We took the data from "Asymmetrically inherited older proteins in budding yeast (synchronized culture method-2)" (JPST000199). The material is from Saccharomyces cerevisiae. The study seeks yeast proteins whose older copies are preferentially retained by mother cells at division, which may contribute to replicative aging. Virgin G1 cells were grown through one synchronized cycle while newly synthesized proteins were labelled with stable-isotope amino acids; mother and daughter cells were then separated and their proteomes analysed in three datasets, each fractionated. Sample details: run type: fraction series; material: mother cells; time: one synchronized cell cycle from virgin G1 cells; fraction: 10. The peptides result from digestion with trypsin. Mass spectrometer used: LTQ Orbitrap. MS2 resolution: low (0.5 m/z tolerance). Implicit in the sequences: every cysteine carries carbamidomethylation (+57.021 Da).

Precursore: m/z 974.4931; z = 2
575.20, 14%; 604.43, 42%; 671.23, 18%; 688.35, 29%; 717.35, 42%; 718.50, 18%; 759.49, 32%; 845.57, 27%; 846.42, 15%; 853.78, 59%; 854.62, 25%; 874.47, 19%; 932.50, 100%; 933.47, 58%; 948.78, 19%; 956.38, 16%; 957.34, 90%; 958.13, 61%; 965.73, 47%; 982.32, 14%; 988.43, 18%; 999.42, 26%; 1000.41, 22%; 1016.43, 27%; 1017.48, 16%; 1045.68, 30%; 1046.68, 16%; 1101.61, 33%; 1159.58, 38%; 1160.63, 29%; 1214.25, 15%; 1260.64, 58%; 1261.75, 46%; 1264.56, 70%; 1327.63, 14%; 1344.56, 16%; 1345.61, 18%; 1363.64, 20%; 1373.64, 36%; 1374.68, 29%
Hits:
* SNQNMLTNLSQLNETLK - confident
Modified residues: none
Chemical formula: C80H138N24O30S
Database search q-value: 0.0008
From protein: MICOS complex subunit MIC60 (MIC60, P36112)
Measured neutral mass: 1946.972 Da
Residues whose order the peaks leave open: S1-M5, N13-K17
Explained peaks:
- y5, 604.43
- y6, 717.35
- y7, 845.57
- y8, 932.50
- y9, 1045.68
- y10, 1159.58
- y11, 1260.64
- y12, 1373.64
- b5, 575.20
- b6, 688.35
- b9, 1016.43
- b12, 1344.56
- b6-17, 671.23
- b9-17, 999.42
- b12-17, 1327.63
- a9, 988.43
- precursor-18^2, 965.73
- y6 isotope, 718.50
- y7 isotope, 846.42
- y8 isotope, 933.47
- b9 isotope, 1017.48
- y9 isotope, 1046.68
- y10 isotope, 1160.63
- y11 isotope, 1261.75
- y12 isotope, 1374.68